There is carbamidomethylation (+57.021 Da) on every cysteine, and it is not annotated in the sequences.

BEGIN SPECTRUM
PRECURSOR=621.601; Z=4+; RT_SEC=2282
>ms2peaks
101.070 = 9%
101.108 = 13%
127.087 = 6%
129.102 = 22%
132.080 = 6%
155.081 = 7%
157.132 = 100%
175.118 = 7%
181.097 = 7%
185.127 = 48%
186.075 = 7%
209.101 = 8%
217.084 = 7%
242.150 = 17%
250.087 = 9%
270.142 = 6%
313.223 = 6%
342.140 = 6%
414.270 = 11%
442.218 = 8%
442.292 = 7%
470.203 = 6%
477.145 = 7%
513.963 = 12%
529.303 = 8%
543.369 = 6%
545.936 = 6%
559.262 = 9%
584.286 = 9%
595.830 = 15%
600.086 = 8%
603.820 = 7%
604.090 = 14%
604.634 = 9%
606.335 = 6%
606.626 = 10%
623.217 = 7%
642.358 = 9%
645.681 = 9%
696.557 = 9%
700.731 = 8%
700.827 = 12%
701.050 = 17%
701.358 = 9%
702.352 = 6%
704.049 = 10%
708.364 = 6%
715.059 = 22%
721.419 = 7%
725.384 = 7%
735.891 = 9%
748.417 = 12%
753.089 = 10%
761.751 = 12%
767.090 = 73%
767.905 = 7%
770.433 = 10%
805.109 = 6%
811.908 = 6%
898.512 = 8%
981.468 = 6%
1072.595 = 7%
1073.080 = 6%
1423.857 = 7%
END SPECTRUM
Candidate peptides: unassigned
Neutral mass: 2482.375 Da

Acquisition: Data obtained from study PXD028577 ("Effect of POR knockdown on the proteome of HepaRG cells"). Taxonomy: Homo sapiens. Sample details: strain: HepaRG; material: differentiated HepaRG cells; genotype: vector control. The peptides result from digestion with trypsin. Note that the instrument was 6550 iFunnel Q-TOF LC/MS.